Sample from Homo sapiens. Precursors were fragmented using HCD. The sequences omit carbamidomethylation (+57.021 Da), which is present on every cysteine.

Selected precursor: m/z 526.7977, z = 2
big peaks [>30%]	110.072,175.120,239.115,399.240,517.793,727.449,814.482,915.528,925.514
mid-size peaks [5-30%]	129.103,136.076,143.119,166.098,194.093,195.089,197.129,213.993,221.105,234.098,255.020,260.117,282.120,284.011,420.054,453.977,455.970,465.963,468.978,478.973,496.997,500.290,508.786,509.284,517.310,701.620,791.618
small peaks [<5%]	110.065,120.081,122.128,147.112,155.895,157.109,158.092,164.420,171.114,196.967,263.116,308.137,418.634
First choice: HTSPLTQIR
Probability correct: 99%
Molecular formula: C45H77N15O14
Calculated mass: 1051.5774 Da
Mass error: +3.2 ppm
Explained intensity: 64%
Backbone bonds with an ion: 5 of 8
From protein: Peptidylprolyl isomerase domain and WD repeat-containing protein 1 (PPWD1, Q96BP3)
Protein positions: 222-230
Residues whose order the peaks leave open: P4-L5, T6-I8
Identified fragments: imm H (110.072), y1-H2O+ (157.109), y1-NH3+ (158.092), y1+ (175.120), b2-H2O+ (221.105), b2+ (239.115), b3-H2O+ (308.137), y3-NH3+ (399.240), y4-NH3+ (500.290), y4+ (517.310), p-H2O++ (517.793), y6+ (727.449), y7+ (814.482), y8+ (915.528)